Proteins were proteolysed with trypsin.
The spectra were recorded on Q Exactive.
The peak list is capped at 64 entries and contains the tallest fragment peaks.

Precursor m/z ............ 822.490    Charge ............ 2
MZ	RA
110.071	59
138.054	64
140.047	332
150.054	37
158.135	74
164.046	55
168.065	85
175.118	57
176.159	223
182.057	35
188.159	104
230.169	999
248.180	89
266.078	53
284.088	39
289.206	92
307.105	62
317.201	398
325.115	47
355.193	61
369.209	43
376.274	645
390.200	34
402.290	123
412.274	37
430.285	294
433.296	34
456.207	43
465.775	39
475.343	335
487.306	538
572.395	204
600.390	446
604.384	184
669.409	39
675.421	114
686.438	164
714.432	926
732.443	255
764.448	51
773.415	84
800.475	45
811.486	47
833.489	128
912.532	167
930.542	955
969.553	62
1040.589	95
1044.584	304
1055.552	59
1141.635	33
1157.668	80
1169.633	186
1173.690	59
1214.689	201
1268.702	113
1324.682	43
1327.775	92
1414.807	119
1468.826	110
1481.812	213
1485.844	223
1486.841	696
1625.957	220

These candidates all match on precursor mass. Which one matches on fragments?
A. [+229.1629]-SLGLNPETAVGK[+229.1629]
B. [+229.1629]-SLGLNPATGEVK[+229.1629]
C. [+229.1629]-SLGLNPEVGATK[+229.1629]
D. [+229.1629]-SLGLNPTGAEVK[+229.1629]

(D)
b and y ions with a match: 16 for A, 19 for B, 15 for C and 23 for D.

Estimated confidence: very high
Peak labels: y1 at 376.27, y2 at 475.34, y3 at 604.38, y4 at 675.42, y5 at 732.44, y6 at 833.49, y7 at 930.54, y7(2+) at 465.78, y8 at 1044.58, y9 at 1157.67, y10 at 1214.69, y11 at 1327.78, b1 at 317.20, b2 at 430.29, b3 at 487.31, b4 at 600.39, b5 at 714.43, b6 at 811.49, b7 at 912.53, b8 at 969.55, b9 at 1040.59, b10 at 1169.63, b11 at 1268.70, b2-H2O at 412.27, a1 at 289.21, a2 at 402.29, a4 at 572.40, a5 at 686.44, a10 at 1141.64, int. PTGAE at 456.21, intact tag at 230.17